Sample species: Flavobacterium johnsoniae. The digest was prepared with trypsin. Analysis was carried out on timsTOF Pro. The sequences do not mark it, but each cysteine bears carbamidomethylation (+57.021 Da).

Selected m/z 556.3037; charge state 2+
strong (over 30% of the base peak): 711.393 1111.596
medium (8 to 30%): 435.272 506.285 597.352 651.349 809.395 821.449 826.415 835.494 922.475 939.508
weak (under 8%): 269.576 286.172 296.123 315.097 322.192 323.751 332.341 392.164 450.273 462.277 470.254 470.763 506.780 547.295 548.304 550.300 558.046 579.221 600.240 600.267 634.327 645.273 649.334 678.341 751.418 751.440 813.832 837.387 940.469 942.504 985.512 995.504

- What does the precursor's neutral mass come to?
  With 1.00728 as the proton mass, (m/z − 1.00728) × 2 = 1110.593 Da.

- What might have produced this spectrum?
  - TALDNFFKR (0.90)

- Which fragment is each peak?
  286.172: b(3)
470.254: y(7)++
547.295: precursor-H2O++
597.352: y(4)
711.393: y(5)
809.395: b(7)
826.415: y(6)
922.475: y(7)-NH3
939.508: y(7)
1111.596: precursor

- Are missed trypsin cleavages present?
  1 in total, after K8.

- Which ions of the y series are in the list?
  y4, y5, y6 and y7.